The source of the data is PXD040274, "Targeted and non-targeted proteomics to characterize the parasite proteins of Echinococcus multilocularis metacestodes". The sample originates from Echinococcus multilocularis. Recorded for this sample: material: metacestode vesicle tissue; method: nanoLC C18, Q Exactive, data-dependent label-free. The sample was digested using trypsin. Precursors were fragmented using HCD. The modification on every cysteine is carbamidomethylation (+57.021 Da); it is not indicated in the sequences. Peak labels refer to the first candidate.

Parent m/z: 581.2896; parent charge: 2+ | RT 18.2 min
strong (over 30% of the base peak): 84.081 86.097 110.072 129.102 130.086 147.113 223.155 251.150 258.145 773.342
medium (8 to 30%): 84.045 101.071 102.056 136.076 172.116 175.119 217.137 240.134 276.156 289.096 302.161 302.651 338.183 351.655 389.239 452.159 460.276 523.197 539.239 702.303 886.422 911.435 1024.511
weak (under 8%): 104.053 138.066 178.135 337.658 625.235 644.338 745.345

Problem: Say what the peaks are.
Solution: 84.05 imm E-H2O, 84.08 imm K-NH3, 86.10 imm L/I, 101.07 imm Q, 102.06 imm E, 110.07 imm H, 129.10 y1-H2O, 130.09 y1-NH3, 136.08 imm Y, 147.11 y1, 223.16 a2, 251.15 b2, 258.15 y2-H2O, 276.16 y2, 289.10 internal CQ, 351.66 b5++, 389.24 y3, 452.16 internal CQY, 460.28 y4, 523.20 internal CQYA, 539.24 b4, 702.30 b5, 745.35 a6, 773.34 b6, 886.42 b7, 911.44 y7, 1024.51 y8

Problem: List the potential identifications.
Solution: HLCQYAIEK
Assignment confidence: 99%